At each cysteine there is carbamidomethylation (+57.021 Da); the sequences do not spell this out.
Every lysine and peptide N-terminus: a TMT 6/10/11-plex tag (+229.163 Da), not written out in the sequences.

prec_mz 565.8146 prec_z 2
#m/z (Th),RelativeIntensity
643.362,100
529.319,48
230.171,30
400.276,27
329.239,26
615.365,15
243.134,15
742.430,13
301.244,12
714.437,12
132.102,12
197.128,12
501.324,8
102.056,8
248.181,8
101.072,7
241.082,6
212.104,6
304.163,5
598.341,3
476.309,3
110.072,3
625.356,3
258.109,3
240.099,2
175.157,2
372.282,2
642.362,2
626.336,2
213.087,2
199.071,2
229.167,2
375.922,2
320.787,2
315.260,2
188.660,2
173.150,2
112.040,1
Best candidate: VAENVQEL
Estimated probability: 99%
Modified residues: only the fixed ones
Chemical formula: C46[13C]4H84N11[15N]O17
Monoisotopic mass: 1129.6182 Da
Protein match: Apolipoprotein A-Ib (apoa1b, A0A0R4IKF0)
Protein positions: 190-197
Cleavage: one end was not made by the enzyme
Order not fixed by the main ion series: Q6-E7
Annotated peaks: 132.10 is y1+, 329.24 is b1+, 400.28 is b2+, 529.32 is b3+, 643.36 is b4+, 742.43 is b5+, 243.13 is y2-H2O+, 625.36 is b4-H2O+, 626.34 is b4-NH3+, 301.24 is a1+, 372.28 is a2+, 501.32 is a3+, 615.37 is a4+, 714.44 is a5+, 240.10 is int(QE-H2O), 258.11 is int(QE), 101.07 is imm. Q, 102.06 is imm. E, 230.17 is tag ion

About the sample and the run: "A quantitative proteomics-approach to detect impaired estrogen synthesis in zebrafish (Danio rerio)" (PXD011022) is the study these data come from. In terms of species, the sample is from Danio rerio. The sample: material: liver; time: 21 days exposure. Proteolytic enzyme: trypsin. Instrument for these spectra: Q Exactive.